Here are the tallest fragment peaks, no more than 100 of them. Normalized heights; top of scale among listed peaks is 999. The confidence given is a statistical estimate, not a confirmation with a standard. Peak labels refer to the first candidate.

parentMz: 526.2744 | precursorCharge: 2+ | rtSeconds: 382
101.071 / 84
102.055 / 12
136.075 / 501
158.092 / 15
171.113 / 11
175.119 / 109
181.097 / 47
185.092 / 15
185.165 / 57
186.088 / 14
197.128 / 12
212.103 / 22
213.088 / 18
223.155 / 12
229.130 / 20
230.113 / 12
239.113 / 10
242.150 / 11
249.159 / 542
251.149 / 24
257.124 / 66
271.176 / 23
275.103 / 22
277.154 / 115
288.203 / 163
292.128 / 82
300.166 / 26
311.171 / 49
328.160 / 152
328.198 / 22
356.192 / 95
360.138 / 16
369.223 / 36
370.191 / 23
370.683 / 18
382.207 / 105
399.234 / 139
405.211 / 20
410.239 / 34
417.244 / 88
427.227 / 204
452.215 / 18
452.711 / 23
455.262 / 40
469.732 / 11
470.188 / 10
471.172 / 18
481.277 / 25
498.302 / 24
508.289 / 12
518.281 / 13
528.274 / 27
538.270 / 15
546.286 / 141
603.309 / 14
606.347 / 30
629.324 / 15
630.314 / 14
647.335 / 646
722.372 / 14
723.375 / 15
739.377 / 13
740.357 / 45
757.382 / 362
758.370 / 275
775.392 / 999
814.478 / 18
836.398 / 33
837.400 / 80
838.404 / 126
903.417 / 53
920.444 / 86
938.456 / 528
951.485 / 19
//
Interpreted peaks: 175.119 is y1 | 288.203 is y2 | 417.244 is y3 | 546.286 is y4 | 647.335 is y5 | 775.392 is y6 | 938.456 is y7 | 469.732 is y7++ | 277.154 is b2 | 405.211 is b3 | 158.092 is y1-NH3 | 271.176 is y2-NH3 | 399.234 is y3-H2O | 528.274 is y4-H2O | 629.324 is y5-H2O | 630.314 is y5-NH3 | 757.382 is y6-H2O | 758.370 is y6-NH3 | 920.444 is y7-H2O | 249.159 is a2 | 212.103 is internal-QT-H2O | 230.113 is internal-QT | 292.128 is internal-YQ | 360.138 is internal-TEE | 101.071 is Imm-Q | 102.055 is Imm-E | 136.075 is Imm-Y
Ranked matches:
1. IYQTEELR [99%]
Chemical formula: C46H74N12O16; Explained intensity: 74%; Bond coverage: 7 of 7; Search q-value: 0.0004; Observed mass: 1050.534 Da; Order not shown by the fragments: none

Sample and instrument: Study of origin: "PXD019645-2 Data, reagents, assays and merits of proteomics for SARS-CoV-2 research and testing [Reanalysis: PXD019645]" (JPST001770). Digestion: trypsin. Instrument for these spectra: Orbitrap Fusion Lumos.